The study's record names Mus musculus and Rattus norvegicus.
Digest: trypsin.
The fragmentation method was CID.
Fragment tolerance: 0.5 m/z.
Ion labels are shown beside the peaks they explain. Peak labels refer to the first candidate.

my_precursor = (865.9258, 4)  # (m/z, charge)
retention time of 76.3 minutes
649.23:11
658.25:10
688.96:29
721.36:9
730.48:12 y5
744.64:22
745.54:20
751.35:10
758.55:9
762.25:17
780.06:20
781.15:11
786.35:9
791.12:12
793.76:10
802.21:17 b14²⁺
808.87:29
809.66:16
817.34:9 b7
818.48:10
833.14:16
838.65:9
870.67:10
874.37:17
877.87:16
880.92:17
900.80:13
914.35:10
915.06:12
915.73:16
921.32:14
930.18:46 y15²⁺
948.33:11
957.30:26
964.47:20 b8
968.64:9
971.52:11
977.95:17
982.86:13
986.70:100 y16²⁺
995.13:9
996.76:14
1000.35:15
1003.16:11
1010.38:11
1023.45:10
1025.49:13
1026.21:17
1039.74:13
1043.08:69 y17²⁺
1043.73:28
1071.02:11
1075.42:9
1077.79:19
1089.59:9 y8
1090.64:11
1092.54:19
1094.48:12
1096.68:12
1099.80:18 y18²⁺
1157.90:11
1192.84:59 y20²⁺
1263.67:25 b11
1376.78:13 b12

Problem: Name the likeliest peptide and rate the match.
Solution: VQDEESEFLGEILIELETALLDDEPHWYK
Match confidence: 0.99

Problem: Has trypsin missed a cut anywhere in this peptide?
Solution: No site was missed.